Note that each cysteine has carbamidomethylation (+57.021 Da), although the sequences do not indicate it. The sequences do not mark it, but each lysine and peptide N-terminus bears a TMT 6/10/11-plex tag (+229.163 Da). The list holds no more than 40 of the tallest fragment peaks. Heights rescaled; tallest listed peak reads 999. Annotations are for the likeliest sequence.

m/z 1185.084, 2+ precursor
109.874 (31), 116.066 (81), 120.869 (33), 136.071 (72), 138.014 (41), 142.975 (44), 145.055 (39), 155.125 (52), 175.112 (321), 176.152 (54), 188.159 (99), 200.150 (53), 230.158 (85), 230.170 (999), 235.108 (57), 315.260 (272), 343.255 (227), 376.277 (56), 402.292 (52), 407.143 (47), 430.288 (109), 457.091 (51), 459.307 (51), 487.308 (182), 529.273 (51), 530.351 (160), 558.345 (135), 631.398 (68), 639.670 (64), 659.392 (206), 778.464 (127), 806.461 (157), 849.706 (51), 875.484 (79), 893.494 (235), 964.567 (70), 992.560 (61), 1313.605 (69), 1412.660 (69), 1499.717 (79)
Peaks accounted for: {"b1+ +I": 343.255, "b2+ +S": 430.288, "b3+ +G": 487.308, "b4+ +A": 558.345, "b5+ +T": 659.392, "b6+ +F": 806.461, "b7+ +S": 893.494, "b8+ +V": 992.560, "y5-CH4SO+": 529.273, "y13-CH4SO+": 1313.605, "y15-CH4SO+": 1499.717, "b7-H2O+": 875.484, "a1+": 315.260, "a2+": 402.292, "a4+": 530.351, "a5+": 631.398, "a6+": 778.464, "a8+": 964.567, "cleaved tag": 230.170}
First choice: ISGATFSVGSGSVYAYGVM(ox)DR, 0.90
Modifications: oxidation on M19; Intensity explained: 70%; Bonds covered: 8 of 20; Protein match: Proteasome subunit beta type-5 (PSMB5, P28074); Protein's organism: Homo sapiens; Stretches of unproven order: G9-R21

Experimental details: This sample is of Homo sapiens origin. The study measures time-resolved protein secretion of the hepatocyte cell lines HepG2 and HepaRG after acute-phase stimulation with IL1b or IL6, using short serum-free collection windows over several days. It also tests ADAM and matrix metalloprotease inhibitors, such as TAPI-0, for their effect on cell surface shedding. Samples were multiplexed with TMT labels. Recorded for this sample: material: secretome (cell culture supernatant). Proteins were digested with trypsin. Data were collected on Q Exactive.